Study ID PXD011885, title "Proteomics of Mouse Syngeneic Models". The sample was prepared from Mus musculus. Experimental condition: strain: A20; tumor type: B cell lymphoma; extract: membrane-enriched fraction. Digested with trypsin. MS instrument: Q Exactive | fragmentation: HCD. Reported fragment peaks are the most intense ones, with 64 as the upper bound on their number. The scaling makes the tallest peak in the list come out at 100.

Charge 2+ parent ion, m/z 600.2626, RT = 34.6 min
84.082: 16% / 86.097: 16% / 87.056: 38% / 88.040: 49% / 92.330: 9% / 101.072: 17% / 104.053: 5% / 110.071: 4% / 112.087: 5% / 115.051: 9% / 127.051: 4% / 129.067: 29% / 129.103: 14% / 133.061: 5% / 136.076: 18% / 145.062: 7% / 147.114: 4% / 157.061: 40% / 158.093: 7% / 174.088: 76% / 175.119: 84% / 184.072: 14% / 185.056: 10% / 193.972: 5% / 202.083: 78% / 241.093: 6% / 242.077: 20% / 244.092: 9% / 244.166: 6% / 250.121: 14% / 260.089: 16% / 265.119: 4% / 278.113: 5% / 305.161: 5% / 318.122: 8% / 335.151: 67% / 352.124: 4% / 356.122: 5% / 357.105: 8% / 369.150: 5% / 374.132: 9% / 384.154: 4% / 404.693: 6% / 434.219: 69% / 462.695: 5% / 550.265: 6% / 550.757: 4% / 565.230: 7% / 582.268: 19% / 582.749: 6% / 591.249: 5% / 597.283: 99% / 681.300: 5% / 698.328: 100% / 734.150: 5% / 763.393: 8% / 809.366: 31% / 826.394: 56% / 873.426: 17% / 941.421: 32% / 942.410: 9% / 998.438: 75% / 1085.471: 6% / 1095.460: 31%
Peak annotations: 175.12: y1, 335.15: y2, 434.22: y3, 597.28: y4, 698.33: y5, 826.39: y6, 941.42: y7, 998.44: y8, 1085.47: y9, 202.08: b2, 374.13: b4, 158.09: y1-NH3, 318.12: y2-NH3, 681.30: y5-NH3, 809.37: y6-NH3, 404.69: y6-H2O++, 462.70: y7-NH3++, 184.07: b2-H2O, 185.06: b2-NH3, 241.09: b3-H2O, 242.08: b3-NH3, 356.12: b4-H2O, 357.11: b4-NH3, 87.06: a1, 174.09: a2, 591.25: prec-H2O++, 127.05: internal SG-H2O, 145.06: internal SG, 244.09: internal DQ, 260.09: internal SGD, 265.12: internal TY, 88.04: D immonium, 101.07: Q immonium, 112.09: R-NH3 immonium, 136.08: Y immonium
Ranked matches:
1. NSGDQTYVC[+57.0215]R (prob. 99%)
Modified residues: carbamidomethylation on C9
Formula: C47H74N16O19S
Precursor error: +5.8 ppm
Bonds covered: 9 of 9
Source protein: SLAM family member 6 (Slamf6, Q9ET39)
Residues the ladder does not order: none